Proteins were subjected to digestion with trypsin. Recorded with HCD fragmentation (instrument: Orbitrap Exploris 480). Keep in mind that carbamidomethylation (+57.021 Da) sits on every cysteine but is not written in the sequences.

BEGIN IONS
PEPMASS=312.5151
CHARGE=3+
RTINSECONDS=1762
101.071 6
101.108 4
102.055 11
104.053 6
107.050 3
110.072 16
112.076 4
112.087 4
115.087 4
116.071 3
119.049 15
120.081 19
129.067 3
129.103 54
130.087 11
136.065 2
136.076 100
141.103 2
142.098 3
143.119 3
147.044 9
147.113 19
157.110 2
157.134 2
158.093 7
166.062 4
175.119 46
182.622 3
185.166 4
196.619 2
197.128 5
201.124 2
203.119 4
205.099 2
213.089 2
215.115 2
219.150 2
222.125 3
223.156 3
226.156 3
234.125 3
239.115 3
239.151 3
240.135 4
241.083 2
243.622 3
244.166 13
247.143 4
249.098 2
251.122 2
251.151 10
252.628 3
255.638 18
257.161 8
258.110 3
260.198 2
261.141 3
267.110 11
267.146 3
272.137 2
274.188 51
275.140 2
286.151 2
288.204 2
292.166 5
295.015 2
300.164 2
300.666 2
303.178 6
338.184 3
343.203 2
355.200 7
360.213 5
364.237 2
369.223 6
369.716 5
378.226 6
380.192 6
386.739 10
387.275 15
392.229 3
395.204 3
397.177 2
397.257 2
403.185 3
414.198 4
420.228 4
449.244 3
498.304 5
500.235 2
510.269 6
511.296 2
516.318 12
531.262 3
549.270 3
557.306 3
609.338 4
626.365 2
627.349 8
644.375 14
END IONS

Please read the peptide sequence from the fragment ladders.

The neutral mass of the precursor (m/z 312.5151, 3+) is 934.523 Da.

The y series is read from the C-terminus and starts from water plus a proton (19.018):
y1 175.119: +156.101 = R
y2 274.188: +99.069 = V
y3 387.275: +113.087 = L/I
y4 516.318: +129.043 = E
y5 644.375: +128.057 = Q
Subtract the last y ion from the whole peptide (MH+): 291.16 = a gap (could be K + Y, in either order)

With a proton (1.007) as the starting point, the b ladder from the N-terminus reads:
b2 292.166: +291.159 = a gap (could be K + Y, in either order)
b3 420.228: +128.062 = Q
b4 549.270: +129.042 = E
Last b -> MH+ - H2O (whole peptide): 368.25 = an unread stretch

Sequence with mass gaps: <gap 291.159>QELVR. L stands for leucine or isoleucine, which have the same mass.

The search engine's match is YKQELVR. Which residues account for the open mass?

Gap 291.159 -> YK (291.158)
Calculated mass 934.524 Da; observed 934.523 Da.

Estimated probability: 99%
Peak identities:
m/z 175.119: y(1)
m/z 274.188: y(2)
m/z 387.275: y(3)
m/z 516.318: y(4)
m/z 644.375: y(5)
m/z 386.739: y(6)^2
m/z 292.166: b(2)
m/z 420.228: b(3)
m/z 549.270: b(4)
m/z 275.140: b(4)^2
m/z 157.110: y(1)-H2O
m/z 158.093: y(1)-NH3
m/z 257.161: y(2)-NH3
m/z 498.304: y(4)-H2O
m/z 626.365: y(5)-H2O
m/z 627.349: y(5)-NH3
m/z 378.226: y(6)-NH3^2
m/z 531.262: b(4)-H2O
m/z 392.229: a(3)
m/z 258.110: internal QE
m/z 101.071: immonium Q
m/z 101.108: immonium K
m/z 102.055: immonium E
m/z 112.087: immonium R-NH3
m/z 136.076: immonium Y